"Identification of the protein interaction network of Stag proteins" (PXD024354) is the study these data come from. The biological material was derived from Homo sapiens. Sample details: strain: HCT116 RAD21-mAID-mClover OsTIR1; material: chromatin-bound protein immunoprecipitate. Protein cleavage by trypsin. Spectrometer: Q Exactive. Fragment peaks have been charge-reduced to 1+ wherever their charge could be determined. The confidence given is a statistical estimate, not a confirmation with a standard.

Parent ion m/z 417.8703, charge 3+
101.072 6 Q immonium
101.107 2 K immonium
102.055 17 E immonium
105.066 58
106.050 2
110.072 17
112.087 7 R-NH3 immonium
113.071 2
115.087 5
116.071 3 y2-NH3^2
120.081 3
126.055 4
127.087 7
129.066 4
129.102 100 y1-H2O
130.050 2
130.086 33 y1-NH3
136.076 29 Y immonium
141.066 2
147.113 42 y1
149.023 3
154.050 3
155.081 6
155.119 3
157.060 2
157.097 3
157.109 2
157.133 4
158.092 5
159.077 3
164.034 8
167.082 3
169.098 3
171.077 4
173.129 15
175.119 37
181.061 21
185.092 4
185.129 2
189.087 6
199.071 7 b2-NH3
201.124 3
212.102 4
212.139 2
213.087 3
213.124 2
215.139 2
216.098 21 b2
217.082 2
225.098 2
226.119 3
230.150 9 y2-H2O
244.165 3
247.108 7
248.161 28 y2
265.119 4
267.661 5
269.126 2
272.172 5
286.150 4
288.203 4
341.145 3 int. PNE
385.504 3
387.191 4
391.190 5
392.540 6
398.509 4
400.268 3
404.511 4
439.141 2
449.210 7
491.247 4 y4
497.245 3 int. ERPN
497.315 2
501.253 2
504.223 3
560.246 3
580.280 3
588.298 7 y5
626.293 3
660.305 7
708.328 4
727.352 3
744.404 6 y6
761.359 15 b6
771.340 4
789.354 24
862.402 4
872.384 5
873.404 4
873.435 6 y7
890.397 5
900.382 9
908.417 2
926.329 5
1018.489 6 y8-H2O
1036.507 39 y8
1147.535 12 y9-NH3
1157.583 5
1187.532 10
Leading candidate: SQYERPNETK (prob. 99%)
Calculated mass: 1250.5891 Da | Mass error: -0.0 ppm | Intensity explained: 48% | Bond coverage: 7 of 9 | Taxon: Homo sapiens | Measured neutral mass: 1250.589 Da | Residues the ladder does not order: S1-Q2, N7-E8